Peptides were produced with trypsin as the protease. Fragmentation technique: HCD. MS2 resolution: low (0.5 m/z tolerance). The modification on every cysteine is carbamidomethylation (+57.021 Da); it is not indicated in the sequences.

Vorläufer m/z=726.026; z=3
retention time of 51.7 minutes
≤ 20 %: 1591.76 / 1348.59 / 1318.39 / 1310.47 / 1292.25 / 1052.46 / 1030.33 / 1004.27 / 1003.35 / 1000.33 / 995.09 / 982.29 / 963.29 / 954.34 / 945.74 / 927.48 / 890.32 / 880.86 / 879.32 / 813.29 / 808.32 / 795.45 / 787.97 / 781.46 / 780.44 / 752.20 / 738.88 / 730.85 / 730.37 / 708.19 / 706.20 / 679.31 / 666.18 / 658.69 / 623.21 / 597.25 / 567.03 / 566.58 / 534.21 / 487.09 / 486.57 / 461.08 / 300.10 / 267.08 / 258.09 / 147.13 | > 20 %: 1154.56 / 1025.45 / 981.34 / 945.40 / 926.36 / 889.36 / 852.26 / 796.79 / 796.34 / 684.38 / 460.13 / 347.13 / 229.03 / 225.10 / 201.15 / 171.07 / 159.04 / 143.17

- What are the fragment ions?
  {"147.13": "y1 +K", "347.13": "y3 +AE", "460.13": "y4 +L", "597.25": "y5 +H", "684.38": "y6 +S", "813.29": "y7 +E", "926.36": "y8 +L", "1025.45": "y9 +V", "1154.56": "y10 +E", "1348.59": "y12 +GH", "738.88": "y13^2 +Q", "1591.76": "y14 +D", "796.79": "y14^2", "889.36": "y15^2 +W", "954.34": "y16^2 +E", "1003.35": "y17^2 +V", "171.07": "b2 +VA", "258.09": "y2-18", "781.46": "b14-18^2", "159.04": "Imm-W", "927.48": "y8+i"}

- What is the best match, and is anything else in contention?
  VAVEWDQGHEVLESHLAEK
Certainty: 99%
Alternatives: nothing close

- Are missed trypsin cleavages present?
  No.

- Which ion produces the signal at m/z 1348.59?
  At m/z 1348.59 the ion is y12, which denotes the last 12 residues (GHEVLESHLAEK), charge 1+.

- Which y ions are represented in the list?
  y1, y3, y4, y5, y6, y7, y8, y9, y10, y12, y13, y14, y15, y16 and y17.